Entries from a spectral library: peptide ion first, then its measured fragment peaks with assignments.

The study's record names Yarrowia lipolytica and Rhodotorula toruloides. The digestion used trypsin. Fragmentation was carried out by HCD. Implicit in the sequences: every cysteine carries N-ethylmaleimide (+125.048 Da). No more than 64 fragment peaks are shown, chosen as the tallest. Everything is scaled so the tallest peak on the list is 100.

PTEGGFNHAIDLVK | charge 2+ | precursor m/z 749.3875
(120.080 8) (immonium F); (129.101 23) (y1-H2O); (130.085 24) (y1-NH3);
(147.111 56) (y1); (171.111 34) (a2); (175.118 10);
(178.311 8); (181.096 25) (b2-H2O); (199.106 28) (b2);
(246.180 35) (y2); (278.151 11); (286.139 10);
(310.138 18) (b3-H2O); (328.146 8) (b3); (357.175 18);
(359.264 29) (y3); (437.212 8) (int(HAID)); (456.201 16) (b9²⁺);
(464.275 7); (470.263 9); (471.263 12);
(474.292 21) (y4); (512.742 8) (b10²⁺); (561.258 15) (b11-H2O²⁺);
(570.258 100) (b11²⁺); (585.817 13) (y11²⁺); (587.377 12) (y5);
(603.304 10); (612.802 18); (617.795 11) (b12-H2O²⁺);
(626.800 26) (b12²⁺); (634.380 13); (641.333 14) (y12-H2O²⁺);
(649.363 7); (650.338 33) (y12²⁺); (658.413 26) (y6);
(691.860 10) (y13-H2O²⁺); (700.862 56) (y13²⁺); (705.852 20);
(731.380 12); (740.384 24) (prec-H2O²⁺); (795.468 17) (y7);
(812.365 15) (a8); (840.363 15) (b8); (909.513 17) (y8);
(911.399 22) (b9); (925.453 8); (941.402 14);
(971.471 12); (1024.493 24) (b10); (1042.463 12);
(1054.482 11); (1056.575 11) (y9); (1113.602 17) (y10);
(1139.512 40) (b11); (1153.580 11); (1155.541 9);
(1170.626 48) (y11); (1171.611 7); (1252.597 46) (b12);
(1281.645 8) (y12-H2O); (1299.666 46) (y12); (1351.658 28) (b13);
(1400.719 25) (y13)
Match confidence: confident, 99%

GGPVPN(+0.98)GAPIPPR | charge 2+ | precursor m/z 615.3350
(110.071 4); (115.085 2); (120.080 2);
(129.101 3); (136.075 3); (136.550 2);
(141.102 4); (147.112 3); (155.826 2);
(157.133 2); (159.112 5); (169.133 16);
(175.118 2) (y1); (178.310 10); (178.329 12);
(182.331 2); (183.113 2); (185.128 3);
(187.107 5); (201.068 3); (201.122 3);
(212.102 23) (b3); (229.117 4); (242.928 2);
(245.075 3); (272.168 3) (y2); (283.176 34) (a4);
(292.360 2); (298.103 2); (298.139 3);
(300.152 3); (311.171 14) (b4); (316.113 6);
(330.150 3); (344.144 3); (353.142 4);
(353.220 3); (369.177 3) (int(VPN(+0.98)G)); (369.224 13) (y3);
(385.135 3); (410.020 2); (413.166 16);
(429.190 4); (431.177 3); (460.252 16) (y9²⁺);
(484.207 14); (498.208 3); (544.203 4);
(544.291 3); (551.284 2) (int(PN(+0.98)GAPI)); (579.358 9) (y5);
(583.792 3); (593.304 4); (597.284 4);
(606.817 3) (prec-NH3²⁺); (608.823 3); (682.288 2);
(707.420 11) (y7); (808.912 3); (822.447 5) (y8);
(861.452 4) (b10); (918.506 6); (919.497 100) (y9);
(1135.680 3)
Match confidence: confident, 99%

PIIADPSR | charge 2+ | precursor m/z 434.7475
(110.071 8); (120.081 4); (129.102 6);
(130.086 6); (136.076 6); (147.113 11);
(157.133 2); (158.093 2) (y1-NH3); (166.061 2);
(169.134 3); (175.119 10) (y1); (178.323 3);
(180.102 32); (183.149 90) (a2); (196.144 3);
(197.128 6); (211.144 48) (b2); (214.155 2);
(244.099 2); (246.132 2); (251.103 13);
(260.196 3); (261.127 5); (262.151 5) (y2);
(280.102 2); (324.228 7) (b3); (330.145 3);
(342.177 4) (y3-NH3); (348.157 5); (356.797 2);
(357.204 2); (357.250 20); (359.204 76) (y3);
(374.870 3); (377.180 2); (395.263 2) (b4);
(398.139 2); (402.237 8); (404.374 2);
(416.214 2); (417.217 2); (420.737 3);
(425.730 7); (443.221 1); (460.290 6);
(474.229 8) (y4); (488.324 2); (493.208 2);
(500.231 2); (510.290 5) (b5); (511.222 2);
(520.316 3); (544.280 2); (545.267 29) (y5);
(552.283 3); (571.318 2); (589.334 9) (b6-H2O);
(600.811 3); (607.344 21) (b6); (658.351 100) (y6);
(690.379 10); (703.403 3); (754.379 14);
(771.433 23) (y7)
Match confidence: confident, 99%

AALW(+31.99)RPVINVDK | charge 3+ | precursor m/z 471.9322
(115.086 36) (a2); (129.102 13) (y1-H2O); (130.086 8) (y1-NH3);
(143.081 22) (b2); (143.117 5); (146.060 3);
(147.112 17) (y1); (157.133 9); (175.118 5);
(178.314 4); (211.144 4); (219.076 3);
(226.118 5); (244.130 4) (y2-H2O); (256.165 4) (b3);
(262.139 25) (y2); (275.171 3); (322.188 4);
(323.098 5); (329.145 3) (int(NVD)); (332.160 6) (int(LW(+31.99)));
(357.169 3); (361.207 6) (y3); (375.176 3) (int(W(+31.99)R));
(392.731 5) (y7²⁺); (418.570 5); (424.257 3) (int(PVIN));
(475.251 14) (y4); (488.261 7) (int(LW(+31.99)R)); (498.285 16);
(549.318 5); (570.811 66) (y9-H2O²⁺); (571.305 6) (y5-NH3);
(579.816 46) (y9²⁺); (580.352 4); (588.336 6) (y5);
(620.349 4); (627.353 59) (y10-H2O²⁺); (630.336 4) (b5);
(636.358 100) (y10²⁺); (651.429 4); (662.871 23) (y11-H2O²⁺);
(666.340 6); (671.877 37) (y11²⁺); (684.378 5);
(773.431 3); (780.413 5); (784.455 17) (y7);
(794.446 8); (796.451 3); (797.469 4);
(798.432 3); (879.471 3); (897.487 3);
(911.510 7); (940.550 7) (y8); (964.549 3);
(982.567 6); (1010.575 7); (1012.515 4);
(1107.603 5); (1125.601 10); (1178.612 3);
(1196.643 3)
Match confidence: probable, 90%